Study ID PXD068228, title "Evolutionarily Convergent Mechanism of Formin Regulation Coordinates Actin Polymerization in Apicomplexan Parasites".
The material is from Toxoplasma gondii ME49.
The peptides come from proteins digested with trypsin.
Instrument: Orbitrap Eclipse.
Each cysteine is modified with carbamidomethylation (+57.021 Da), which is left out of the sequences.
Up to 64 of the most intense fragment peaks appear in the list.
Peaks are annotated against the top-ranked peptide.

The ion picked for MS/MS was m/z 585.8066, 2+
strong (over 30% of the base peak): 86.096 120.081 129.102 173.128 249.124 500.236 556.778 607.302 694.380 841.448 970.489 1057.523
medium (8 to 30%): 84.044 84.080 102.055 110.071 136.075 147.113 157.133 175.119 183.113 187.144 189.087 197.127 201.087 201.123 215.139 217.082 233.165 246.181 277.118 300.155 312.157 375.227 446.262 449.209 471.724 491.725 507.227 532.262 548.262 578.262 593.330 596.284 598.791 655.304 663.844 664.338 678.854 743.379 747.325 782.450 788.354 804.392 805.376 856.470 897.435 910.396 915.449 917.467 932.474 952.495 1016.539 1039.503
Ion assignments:
  147.113 y(1) +K
  246.181 y(2) +V
  375.227 y(3) +E
  446.262 y(4) +A
  593.330 y(5) +F
  694.380 y(6) +T
  841.448 y(7) +F
  970.489 y(8) +E
  1057.523 y(9) +S
  201.123 b(2) +LS
  129.102 y(1)-H2O
  1039.503 y(9)-H2O
  183.113 b(2)-H2O
  312.157 b(3)-H2O
  173.128 a(2)
  189.087 internal SE-CO
  201.087 internal AE
  217.082 internal SE
  249.124 internal FT
  277.118 internal EF
  300.155 internal AEV
  84.044 imm(E-H2O)
  84.080 imm(K-NH3)
  86.096 imm(L/I)
  102.055 imm(E)
  120.081 imm(F)
Possible sequences:
  LSEFTFAEVK, confident
Modified residues: none
Formula: C55H83N11O17
Monoisotopic mass: 1169.5968 Da
Source protein: protein-serine/threonine phosphatase (TGME49_270320, A0A125YZH2)
Location: 234-243